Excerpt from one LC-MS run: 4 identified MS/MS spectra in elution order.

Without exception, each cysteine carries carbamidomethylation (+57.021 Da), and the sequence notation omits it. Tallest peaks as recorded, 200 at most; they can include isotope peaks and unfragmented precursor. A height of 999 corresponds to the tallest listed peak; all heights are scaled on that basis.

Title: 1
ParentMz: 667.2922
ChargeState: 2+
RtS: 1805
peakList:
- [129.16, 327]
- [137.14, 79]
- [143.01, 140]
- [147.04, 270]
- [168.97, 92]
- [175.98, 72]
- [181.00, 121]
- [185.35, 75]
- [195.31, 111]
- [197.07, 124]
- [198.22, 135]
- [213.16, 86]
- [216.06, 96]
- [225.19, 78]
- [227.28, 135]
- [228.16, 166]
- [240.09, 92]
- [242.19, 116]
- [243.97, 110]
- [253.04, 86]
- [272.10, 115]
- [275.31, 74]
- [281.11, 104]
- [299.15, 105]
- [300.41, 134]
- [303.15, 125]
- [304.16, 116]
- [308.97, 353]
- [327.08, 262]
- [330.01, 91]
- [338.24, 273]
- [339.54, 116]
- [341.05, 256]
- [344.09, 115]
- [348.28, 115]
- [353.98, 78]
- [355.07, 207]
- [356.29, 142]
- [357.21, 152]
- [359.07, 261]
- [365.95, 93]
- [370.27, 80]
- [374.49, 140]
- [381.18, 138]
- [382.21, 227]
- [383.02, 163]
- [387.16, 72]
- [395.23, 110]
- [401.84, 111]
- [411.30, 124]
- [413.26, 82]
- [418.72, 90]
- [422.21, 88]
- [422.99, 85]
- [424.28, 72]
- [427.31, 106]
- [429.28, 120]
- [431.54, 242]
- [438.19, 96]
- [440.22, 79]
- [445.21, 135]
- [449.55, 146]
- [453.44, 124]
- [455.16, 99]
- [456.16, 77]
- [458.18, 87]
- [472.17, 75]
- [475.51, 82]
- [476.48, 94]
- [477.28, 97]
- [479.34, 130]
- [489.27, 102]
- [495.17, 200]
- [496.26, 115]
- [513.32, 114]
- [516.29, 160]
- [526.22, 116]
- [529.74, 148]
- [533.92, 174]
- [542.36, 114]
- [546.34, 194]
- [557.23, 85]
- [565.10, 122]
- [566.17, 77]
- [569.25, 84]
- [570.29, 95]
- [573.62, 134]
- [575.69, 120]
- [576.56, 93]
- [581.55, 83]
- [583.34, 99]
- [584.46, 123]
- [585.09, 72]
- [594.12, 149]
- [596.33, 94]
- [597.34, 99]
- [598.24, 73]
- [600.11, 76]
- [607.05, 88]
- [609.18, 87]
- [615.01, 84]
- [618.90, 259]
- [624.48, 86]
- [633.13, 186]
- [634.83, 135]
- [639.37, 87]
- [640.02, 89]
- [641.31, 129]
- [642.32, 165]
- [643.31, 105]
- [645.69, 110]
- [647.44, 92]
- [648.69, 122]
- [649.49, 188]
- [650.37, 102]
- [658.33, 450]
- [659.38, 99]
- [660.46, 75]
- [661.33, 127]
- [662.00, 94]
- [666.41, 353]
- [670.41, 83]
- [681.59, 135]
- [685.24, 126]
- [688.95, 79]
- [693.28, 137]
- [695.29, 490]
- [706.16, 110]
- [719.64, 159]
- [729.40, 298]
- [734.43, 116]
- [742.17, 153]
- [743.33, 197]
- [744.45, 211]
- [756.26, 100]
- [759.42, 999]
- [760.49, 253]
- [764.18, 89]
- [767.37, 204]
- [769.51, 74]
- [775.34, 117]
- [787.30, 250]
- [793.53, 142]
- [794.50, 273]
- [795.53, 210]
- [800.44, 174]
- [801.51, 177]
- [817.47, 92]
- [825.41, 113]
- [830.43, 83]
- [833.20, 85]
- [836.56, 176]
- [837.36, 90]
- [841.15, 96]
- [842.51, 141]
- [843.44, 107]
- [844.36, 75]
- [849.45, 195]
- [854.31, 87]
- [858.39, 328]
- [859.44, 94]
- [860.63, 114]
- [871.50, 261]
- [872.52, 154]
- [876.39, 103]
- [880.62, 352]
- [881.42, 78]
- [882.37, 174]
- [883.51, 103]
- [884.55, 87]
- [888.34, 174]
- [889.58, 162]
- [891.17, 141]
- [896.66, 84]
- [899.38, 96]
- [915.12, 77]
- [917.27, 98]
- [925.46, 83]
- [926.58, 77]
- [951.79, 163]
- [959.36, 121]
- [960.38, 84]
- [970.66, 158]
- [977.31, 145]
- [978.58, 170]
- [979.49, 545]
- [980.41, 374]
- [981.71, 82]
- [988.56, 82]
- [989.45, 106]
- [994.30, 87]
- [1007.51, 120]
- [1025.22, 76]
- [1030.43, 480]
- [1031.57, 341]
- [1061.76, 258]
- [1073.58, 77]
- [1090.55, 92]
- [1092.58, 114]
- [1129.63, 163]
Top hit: EGGTMVTYGGM[Oxidation]SK (85%) or EGGTM[Oxidation]VTYGGMSK (5%)
PTMs: oxidation on M11; Cleavages seen: 8 of 12
Identified fragments for the leading candidate:
y1-H2O+ 129.16
y1+ 147.04
a3+ or y2-H2O+ 216.06
b3+ 243.97
b4-H2O+ 327.08
y3+ 381.18
y4+ 438.19
b5-H2O+ 458.18
y5+ 495.17
y7+ 759.42
y7+ 13C 760.49
y8+ 858.39
y8+ 13C 859.44
y9+ 989.45
y10-NH3+ 1073.58
y10+ 1090.55

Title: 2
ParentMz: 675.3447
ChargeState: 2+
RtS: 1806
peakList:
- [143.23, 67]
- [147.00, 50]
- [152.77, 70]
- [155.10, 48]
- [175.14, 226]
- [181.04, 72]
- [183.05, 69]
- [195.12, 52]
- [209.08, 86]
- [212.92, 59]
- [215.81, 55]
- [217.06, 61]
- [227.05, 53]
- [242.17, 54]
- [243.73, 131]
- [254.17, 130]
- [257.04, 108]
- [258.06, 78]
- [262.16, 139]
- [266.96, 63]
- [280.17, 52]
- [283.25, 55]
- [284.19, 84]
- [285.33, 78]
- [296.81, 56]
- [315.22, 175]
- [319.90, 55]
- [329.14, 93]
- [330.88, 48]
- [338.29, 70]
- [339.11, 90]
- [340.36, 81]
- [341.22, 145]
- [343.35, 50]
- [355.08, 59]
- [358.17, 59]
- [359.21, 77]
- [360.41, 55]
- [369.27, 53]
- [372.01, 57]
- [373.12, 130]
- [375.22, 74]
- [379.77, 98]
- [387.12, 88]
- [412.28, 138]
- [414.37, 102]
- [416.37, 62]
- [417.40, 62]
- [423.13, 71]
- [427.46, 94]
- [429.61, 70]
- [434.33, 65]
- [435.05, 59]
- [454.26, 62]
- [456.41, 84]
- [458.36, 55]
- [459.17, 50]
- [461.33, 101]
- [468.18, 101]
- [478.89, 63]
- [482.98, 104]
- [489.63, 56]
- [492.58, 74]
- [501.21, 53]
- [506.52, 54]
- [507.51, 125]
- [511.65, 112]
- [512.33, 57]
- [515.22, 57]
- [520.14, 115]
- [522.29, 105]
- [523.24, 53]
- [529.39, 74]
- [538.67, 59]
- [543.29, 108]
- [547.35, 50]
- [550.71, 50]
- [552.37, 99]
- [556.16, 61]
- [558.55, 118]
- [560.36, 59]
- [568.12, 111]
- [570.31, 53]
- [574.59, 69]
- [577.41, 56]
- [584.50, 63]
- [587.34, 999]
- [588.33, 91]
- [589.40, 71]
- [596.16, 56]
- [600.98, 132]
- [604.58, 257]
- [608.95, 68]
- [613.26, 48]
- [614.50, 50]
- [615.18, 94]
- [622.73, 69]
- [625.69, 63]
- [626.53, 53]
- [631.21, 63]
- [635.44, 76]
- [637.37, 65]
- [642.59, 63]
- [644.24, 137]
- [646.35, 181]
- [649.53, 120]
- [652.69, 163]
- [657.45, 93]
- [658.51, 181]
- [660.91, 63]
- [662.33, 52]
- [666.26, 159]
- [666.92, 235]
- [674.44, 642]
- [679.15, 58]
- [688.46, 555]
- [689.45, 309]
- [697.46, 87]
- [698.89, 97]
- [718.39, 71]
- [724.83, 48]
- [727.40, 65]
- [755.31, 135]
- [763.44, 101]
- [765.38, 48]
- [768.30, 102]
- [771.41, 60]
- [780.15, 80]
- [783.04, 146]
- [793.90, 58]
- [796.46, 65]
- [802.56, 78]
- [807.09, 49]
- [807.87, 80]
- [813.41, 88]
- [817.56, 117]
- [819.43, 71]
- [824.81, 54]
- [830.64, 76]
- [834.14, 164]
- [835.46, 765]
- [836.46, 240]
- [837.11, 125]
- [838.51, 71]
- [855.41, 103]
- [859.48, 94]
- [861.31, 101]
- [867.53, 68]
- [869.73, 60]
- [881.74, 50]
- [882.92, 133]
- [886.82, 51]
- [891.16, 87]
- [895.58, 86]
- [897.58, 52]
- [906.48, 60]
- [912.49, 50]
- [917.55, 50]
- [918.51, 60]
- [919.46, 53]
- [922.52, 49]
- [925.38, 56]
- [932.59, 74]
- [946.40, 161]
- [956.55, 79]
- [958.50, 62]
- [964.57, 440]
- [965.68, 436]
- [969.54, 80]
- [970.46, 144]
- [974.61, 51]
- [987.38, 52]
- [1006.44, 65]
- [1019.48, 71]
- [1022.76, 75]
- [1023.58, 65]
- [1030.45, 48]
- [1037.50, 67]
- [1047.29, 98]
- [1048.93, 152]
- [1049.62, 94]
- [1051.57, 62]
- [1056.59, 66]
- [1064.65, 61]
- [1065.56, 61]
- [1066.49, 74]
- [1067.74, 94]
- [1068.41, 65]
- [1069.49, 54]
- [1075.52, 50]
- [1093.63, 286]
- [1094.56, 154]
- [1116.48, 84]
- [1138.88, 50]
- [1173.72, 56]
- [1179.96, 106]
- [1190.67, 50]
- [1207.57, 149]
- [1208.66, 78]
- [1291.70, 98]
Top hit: AANEEFTGNLKR (99%)
PTMs: none; Cleavages seen: 8 of 11
Identified fragments:
y1+ 175.14
b3+ 257.04
a4+ 358.17
y3+ 416.37
y8++ 482.98
y4-H2O+ 512.33
b5+ 515.22
y5-NH3+ 570.31
y5+ 587.34
y5+ 13C 588.33
b6-H2O+ 644.24
b6+ 662.33
precursor-H2O++ 666.26
y6+ 688.46
y6+ 13C 689.45
b7+ 763.44
y7+ 835.46
y7+ 13C 836.46
y8+ 964.57
b10-NH3+ 1030.45
y9+ 1093.63
y9+ 13C 1094.56
y10+ 1207.57
y10+ 13C 1208.66

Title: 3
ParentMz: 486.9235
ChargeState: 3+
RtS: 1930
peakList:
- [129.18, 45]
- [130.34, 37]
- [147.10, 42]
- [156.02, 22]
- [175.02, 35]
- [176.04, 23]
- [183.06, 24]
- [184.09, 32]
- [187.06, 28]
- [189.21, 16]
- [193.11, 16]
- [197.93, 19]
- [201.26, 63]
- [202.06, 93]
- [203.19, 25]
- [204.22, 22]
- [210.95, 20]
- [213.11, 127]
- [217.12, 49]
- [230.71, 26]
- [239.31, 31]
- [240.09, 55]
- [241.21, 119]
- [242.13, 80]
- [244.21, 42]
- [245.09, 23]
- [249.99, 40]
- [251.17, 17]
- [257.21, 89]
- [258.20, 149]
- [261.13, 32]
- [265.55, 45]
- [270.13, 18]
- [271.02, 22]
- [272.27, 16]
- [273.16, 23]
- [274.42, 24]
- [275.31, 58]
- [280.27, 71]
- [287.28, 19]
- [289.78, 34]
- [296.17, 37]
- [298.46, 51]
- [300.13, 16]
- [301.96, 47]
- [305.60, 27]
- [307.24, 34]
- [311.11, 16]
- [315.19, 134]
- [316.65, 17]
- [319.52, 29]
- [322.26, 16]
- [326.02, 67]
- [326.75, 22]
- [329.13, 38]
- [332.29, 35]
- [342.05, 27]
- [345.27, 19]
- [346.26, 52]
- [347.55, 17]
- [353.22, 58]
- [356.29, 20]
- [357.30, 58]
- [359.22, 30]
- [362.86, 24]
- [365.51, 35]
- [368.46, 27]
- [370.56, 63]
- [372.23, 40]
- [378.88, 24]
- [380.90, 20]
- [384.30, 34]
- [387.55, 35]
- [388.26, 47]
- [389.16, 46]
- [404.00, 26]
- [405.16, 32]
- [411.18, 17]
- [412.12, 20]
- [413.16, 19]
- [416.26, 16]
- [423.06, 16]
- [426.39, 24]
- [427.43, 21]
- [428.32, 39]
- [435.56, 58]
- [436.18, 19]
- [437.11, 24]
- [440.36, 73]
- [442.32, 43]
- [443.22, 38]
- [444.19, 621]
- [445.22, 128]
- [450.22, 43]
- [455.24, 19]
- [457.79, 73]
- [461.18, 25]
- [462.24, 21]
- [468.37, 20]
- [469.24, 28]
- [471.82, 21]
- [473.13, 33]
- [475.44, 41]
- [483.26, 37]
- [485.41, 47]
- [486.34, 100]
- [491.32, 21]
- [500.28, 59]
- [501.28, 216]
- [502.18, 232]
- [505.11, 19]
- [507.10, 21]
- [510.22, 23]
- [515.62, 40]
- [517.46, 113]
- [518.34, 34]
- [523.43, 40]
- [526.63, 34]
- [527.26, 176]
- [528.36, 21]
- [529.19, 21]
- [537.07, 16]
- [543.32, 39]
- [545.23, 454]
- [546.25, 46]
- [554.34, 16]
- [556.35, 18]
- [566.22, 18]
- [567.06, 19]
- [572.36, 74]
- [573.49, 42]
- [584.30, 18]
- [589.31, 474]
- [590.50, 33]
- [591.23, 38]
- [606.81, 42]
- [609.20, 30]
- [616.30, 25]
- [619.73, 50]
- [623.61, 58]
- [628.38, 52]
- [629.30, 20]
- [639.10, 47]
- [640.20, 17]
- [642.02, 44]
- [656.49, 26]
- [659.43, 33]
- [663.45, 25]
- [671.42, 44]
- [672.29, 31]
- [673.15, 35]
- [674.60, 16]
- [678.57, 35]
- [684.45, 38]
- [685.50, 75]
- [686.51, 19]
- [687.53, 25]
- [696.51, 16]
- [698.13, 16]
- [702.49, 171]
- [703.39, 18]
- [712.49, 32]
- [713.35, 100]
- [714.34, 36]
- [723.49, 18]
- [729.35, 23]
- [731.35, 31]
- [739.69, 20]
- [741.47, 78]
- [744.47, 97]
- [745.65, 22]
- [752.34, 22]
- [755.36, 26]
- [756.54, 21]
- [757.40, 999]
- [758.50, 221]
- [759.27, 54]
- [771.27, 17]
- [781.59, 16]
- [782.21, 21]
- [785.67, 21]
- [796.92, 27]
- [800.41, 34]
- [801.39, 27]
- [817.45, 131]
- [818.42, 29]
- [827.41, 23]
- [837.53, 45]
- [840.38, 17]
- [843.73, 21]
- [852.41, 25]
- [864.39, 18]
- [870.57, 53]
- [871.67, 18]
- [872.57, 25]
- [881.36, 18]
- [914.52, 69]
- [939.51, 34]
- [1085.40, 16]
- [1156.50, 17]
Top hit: TRADTPDISNLQK (99%)
PTMs: none; Cleavages seen: 10 of 12
Identified fragments:
y1+ 147.10
b2-NH3+ 241.21
y2-H2O+ 257.21
b2+ 258.20
b3+ 329.13
y3+ 388.26
b4+ 444.19
b4+ 13C 445.22
y4+ 502.18
b5-H2O+ or b10-H2O++ 527.26
b5+ 545.23
b5+ 13C 546.25
y5+ 589.31
y5+ 13C 590.50
y6+ 702.49
y6+ 13C 703.39
b7+ 757.40
b7+ 13C 758.50
y7+ 817.45
y7+ 13C 818.42
y8+ 914.52

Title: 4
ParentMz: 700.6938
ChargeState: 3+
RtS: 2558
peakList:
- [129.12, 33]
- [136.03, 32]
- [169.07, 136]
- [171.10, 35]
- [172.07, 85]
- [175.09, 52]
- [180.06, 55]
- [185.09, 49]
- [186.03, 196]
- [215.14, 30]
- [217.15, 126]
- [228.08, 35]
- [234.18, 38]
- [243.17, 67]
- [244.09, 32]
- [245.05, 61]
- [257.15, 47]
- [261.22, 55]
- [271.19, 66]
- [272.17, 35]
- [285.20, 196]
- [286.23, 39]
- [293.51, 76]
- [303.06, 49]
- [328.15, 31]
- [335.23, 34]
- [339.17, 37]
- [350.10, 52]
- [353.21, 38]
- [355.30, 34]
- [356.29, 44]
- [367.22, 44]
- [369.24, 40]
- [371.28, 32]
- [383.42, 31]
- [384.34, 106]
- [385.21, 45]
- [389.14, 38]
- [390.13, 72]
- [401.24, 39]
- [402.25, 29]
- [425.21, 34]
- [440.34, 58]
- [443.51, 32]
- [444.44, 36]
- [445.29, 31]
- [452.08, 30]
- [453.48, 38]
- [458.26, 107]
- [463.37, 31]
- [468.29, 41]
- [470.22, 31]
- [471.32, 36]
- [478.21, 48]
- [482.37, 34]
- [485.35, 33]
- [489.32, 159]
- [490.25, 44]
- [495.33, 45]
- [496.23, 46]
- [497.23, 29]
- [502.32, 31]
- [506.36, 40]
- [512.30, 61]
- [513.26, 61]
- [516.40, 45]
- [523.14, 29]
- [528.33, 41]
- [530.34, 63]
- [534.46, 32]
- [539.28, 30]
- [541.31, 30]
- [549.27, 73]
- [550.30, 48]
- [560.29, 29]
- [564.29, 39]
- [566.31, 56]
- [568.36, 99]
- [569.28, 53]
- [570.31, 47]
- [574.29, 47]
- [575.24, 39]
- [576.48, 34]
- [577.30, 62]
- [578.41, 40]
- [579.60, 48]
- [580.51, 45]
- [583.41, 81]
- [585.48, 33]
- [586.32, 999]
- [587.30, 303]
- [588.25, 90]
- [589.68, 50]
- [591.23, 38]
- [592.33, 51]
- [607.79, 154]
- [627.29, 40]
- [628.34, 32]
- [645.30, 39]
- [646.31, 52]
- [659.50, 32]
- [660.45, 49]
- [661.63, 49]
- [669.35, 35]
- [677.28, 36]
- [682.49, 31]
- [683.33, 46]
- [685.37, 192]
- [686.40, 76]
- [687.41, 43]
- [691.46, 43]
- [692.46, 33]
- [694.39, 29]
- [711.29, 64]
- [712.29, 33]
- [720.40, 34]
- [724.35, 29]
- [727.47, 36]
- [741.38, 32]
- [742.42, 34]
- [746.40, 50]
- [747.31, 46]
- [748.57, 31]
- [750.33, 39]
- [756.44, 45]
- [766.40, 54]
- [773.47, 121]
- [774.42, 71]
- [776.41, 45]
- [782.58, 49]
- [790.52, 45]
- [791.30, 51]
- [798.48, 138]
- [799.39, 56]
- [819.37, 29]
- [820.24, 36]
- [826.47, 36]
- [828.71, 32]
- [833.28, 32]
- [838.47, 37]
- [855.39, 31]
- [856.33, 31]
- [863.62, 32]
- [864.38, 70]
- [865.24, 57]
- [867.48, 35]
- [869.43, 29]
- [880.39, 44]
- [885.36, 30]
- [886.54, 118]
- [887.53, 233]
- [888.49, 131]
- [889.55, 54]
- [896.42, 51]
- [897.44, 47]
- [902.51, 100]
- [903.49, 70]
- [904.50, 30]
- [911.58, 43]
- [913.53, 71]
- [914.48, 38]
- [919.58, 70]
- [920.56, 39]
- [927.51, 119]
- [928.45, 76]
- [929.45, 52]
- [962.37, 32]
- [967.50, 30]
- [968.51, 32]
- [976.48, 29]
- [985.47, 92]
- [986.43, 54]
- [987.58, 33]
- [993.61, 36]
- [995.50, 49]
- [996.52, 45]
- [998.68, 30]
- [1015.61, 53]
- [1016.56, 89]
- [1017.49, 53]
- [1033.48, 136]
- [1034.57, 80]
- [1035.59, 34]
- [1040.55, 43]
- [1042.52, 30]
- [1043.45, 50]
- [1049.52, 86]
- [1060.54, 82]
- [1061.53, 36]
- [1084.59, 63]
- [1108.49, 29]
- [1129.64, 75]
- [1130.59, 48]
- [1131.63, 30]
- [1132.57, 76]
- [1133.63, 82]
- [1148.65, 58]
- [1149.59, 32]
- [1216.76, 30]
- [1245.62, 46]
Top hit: ANVVQAQSDM[Oxidation]LEIVPPGTSK (99%)
PTMs: oxidation on M10; Cleavages seen: 14 of 19
Identified fragments:
b2-NH3+ 169.07
b2+ 186.03
y2-NH3+ 217.15
y2+ 234.18
b3+ 285.20
y3+ 335.23
b4+ 384.34
y5+ 489.32
y5+ 13C 490.25
b5+ 512.30
y6-H2O+ 568.36
b6+ 583.41
y6+ 586.32
y7+ 685.37
y7+ 13C 686.40
y8+ 798.48
y8+ 13C 799.39
b9+ 913.53
b9+ 13C 914.48
y9+ 927.51
y9+ 13C 928.45
b10+ 1060.54
b10+ 13C 1061.53

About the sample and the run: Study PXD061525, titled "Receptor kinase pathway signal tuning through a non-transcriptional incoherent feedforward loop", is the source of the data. Origin (species): Arabidopsis thaliana. The study asks how CLE45 peptide signalling through the receptor kinase BAM3 regulates its downstream effector MAKR5 in Arabidopsis vascular development. MAKR5-GFP was immunoprecipitated from wild-type or bam3-2 backgrounds after mock or CLE45 treatment in three experiments (roots, seedlings, VISUAL-assay cotyledons). Interactors and MAKR5 phosphorylation were analysed by LC-MS/MS. Conditions of this sample: treatment: CLE45 peptide; material: roots; dose: 20 nM; time: 3 h treatment; extract: anti-GFP immunoprecipitate, gel lane 15-250 kDa. The protein sample was treated with trypsin for digestion. Acquisition was done on Orbitrap Fusion. MS2 resolution: low (0.5 m/z tolerance).